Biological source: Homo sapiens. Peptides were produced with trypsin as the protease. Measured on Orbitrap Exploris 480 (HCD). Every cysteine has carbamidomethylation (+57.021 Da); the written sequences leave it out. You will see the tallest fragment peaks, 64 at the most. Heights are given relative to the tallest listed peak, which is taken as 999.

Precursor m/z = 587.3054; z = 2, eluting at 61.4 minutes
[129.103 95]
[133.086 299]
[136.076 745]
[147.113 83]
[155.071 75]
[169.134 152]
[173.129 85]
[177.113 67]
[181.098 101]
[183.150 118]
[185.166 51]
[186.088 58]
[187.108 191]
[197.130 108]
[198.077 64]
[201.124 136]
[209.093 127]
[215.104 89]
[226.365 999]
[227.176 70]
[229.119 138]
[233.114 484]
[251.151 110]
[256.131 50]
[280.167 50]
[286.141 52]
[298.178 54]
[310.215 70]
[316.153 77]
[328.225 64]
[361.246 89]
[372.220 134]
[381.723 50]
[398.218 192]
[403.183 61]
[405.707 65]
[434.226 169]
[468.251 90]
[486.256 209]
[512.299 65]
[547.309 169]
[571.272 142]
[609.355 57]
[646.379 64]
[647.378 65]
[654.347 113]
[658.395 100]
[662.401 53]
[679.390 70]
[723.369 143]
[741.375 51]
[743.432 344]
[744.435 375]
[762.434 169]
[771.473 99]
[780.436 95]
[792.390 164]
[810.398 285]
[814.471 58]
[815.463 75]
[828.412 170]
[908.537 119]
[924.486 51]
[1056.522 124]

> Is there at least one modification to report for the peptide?
None to report.

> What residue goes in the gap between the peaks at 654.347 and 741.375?
With a residue mass of 87.032, serine (S) matches the gap of 87.028.

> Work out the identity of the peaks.
- y2 +DV, 233.114
- b3 +TPS, 286.141
- b5 +LS, 486.256
- b7 +PA, 654.347
- b8 +S, 741.375
- b9 +S, 828.412
- b11 +LD, 1056.522
- y2-H2O, 215.104
- b2-H2O, 181.098
- b5-H2O, 468.251
- b8-H2O, 723.369
- b9-H2O, 810.398
- internal SPA, 256.131
- internal PSL-H2O, 280.167
- internal PSL, 298.178
- internal SLD, 316.153
- internal SSLD, 403.183
- internal PASSLD, 571.272

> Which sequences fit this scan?
TPSLSPASSLDV 0.98
Looks chimeric with: IHFPLATYAPVISAEK (3+, m/z 586.33): y1 147.113, b2 251.151, b3 398.218, y4 434.226, y5 547.309, y6 646.379, b6 679.390, y7 743.432, y8 814.471